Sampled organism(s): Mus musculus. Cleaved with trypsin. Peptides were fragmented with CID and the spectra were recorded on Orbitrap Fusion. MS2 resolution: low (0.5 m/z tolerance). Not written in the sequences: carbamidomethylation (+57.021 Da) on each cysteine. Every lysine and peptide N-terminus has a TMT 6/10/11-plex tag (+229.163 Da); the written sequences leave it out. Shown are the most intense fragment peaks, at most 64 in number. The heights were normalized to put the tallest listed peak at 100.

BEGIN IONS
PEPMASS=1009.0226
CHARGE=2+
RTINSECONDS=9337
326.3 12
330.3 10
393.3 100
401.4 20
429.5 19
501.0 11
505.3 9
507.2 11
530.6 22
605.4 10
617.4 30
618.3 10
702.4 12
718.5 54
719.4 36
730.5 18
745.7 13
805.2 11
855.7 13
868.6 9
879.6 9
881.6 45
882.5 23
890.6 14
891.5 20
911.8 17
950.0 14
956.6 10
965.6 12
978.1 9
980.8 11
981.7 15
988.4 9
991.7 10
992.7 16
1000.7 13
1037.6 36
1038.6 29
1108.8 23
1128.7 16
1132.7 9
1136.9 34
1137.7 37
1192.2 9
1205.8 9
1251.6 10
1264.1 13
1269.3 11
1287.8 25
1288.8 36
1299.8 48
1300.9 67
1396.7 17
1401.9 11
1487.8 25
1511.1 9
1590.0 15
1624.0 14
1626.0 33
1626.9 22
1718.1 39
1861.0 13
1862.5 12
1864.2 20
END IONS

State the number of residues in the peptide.
Length: 16 residues.

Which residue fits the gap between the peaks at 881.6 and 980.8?
The two peaks differ by 99.2; this matches valine (V), residue mass 99.1.

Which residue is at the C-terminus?
R = arginine.

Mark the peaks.
393.3 y3; 718.5 y6; 881.6 y7; 980.8 y8; 1287.8 y10; 1487.8 y12; 429.5 b3; 617.4 b5; 730.5 b6; 890.6 b7; 1037.6 b8; 1136.9 b9; 1299.8 b10; 1396.7 b11; 330.3 a2; 401.4 a3; 618.3 b5 13C; 882.5 y7 13C; 1038.6 b8 13C

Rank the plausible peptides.
AGATSLCFVYPLDFAR
Confidence: very high

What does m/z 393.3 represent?
m/z 393.3 represents y3, namely the last 3 residues (FAR), charge 1+.

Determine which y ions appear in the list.
y3, y6, y7, y8, y10 and y12.